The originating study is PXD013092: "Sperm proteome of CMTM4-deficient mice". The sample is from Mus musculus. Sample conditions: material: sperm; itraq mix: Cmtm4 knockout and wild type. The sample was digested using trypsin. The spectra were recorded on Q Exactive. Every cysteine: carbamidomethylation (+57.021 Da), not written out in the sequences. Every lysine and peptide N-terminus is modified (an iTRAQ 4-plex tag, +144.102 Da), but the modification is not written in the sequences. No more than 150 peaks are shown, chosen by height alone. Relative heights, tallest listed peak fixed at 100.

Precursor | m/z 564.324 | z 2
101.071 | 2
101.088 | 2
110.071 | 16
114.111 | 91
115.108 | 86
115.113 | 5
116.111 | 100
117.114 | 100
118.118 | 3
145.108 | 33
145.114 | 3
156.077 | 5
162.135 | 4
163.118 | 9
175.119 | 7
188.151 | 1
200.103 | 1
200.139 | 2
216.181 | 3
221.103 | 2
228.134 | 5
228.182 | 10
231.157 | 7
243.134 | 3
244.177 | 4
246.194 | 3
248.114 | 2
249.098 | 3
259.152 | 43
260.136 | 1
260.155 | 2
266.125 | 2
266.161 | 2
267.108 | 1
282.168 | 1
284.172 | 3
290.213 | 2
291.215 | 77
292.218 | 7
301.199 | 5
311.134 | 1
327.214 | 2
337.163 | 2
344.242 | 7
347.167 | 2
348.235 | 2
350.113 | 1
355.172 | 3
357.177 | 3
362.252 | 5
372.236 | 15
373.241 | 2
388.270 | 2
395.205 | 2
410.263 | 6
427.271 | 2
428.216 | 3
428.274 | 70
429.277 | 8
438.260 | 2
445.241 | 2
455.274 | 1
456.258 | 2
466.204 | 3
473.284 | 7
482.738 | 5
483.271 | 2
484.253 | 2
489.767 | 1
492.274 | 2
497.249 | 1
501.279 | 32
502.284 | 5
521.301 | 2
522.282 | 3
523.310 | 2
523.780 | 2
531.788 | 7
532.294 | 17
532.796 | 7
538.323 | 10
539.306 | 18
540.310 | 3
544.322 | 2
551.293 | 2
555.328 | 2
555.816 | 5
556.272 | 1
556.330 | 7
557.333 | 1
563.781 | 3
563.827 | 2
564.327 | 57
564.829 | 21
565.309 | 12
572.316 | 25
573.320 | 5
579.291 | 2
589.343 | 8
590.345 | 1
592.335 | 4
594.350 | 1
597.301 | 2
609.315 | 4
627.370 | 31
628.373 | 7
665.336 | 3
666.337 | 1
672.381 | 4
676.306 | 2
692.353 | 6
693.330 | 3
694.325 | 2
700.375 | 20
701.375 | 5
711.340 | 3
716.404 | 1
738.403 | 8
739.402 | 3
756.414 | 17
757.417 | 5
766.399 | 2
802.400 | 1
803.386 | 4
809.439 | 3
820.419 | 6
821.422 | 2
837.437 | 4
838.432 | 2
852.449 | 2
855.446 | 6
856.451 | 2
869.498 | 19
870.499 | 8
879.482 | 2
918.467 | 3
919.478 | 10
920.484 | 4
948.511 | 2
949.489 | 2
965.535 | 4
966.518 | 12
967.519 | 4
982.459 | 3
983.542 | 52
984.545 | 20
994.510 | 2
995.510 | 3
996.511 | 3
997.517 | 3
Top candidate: NLEAQHK (99%)
Theoretical neutral mass: 1126.6338 Da
Bond coverage: 6 of 6
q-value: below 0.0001
Source protein: Septin-7 (Septin7, O55131)
Organism: Mus musculus
Observed mass: 1126.633 Da
Residues whose order the peaks leave open: none
Annotated peaks:
291.215,y_1
428.274,y_2
556.330,y_3
627.370,y_4
756.414,y_5
869.498,y_6
259.152,b_1
372.236,b_2
501.279,b_3
572.316,b_4
700.375,b_5
837.437,b_6
410.263,y_2-H2O
538.323,y_3-H2O
539.306,y_3-NH3
738.403,y_5-H2O
483.271,b_3-H2O
484.253,b_3-NH3
231.157,a_1
344.242,a_2
473.284,a_3
544.322,a_4
672.381,a_5
809.439,a_6
555.816,parent-NH3++
564.327,parent++
200.103,internal-AQ
243.134,internal-LE
266.125,internal-QH
337.163,internal-AQH
466.204,internal-EAQH
101.071,imm. Q
110.071,imm. H
145.108,tag ion
114.111,reporter ion
115.108,reporter ion
115.113,reporter ion
116.111,reporter ion
117.114,reporter ion
118.118,reporter ion isotope
260.155,b_1 isotope
292.218,y_1 isotope
373.241,b_2 isotope
429.277,y_2 isotope
502.284,b_3 isotope
540.310,y_3-NH3 isotope
557.333,y_3 isotope
564.829,parent++ isotope
573.320,b_4 isotope
628.373,y_4 isotope
701.375,b_5 isotope
739.402,y_5-H2O isotope
757.417,y_5 isotope
870.499,y_6 isotope